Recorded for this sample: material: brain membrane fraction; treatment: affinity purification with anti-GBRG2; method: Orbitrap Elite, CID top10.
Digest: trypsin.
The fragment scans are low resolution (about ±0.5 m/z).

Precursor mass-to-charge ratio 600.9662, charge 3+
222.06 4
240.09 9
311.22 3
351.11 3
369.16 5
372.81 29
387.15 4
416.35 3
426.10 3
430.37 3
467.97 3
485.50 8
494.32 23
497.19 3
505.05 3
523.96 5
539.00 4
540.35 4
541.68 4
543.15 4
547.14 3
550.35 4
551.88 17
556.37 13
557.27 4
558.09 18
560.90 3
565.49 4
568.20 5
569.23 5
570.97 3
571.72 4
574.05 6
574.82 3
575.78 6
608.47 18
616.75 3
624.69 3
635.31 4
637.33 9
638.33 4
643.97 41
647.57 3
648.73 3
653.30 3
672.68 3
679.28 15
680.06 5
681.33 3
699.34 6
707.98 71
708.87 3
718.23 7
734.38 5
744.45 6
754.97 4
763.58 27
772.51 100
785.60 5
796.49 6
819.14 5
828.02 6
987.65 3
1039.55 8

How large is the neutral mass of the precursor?
It is 1799.877 Da, since (m/z − 1.00728) × 3 gives that value.

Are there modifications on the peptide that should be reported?
The answer is no.

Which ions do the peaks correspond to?
y7 at 744.45 | y7++ at 372.81 | y8++ +D at 430.37 | y9++ +Q at 494.32 | y10++ +D at 551.88 | y11++ +L at 608.47 | y12++ +A at 643.97 | y13++ +A at 679.28 | y14++ +G at 707.98 | y15++ +E at 772.51 | y16+++ +K at 558.09 | b3 +EKE at 387.15 | b7 at 699.34 | b2-H2O at 240.09 | b3-H2O at 369.16 | b5-H2O at 497.19 | b7-H2O at 681.33 | y15-H2O++ or b15++ at 763.58

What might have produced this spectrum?
1) EKEGAALDQDNRAAGQK (0.99)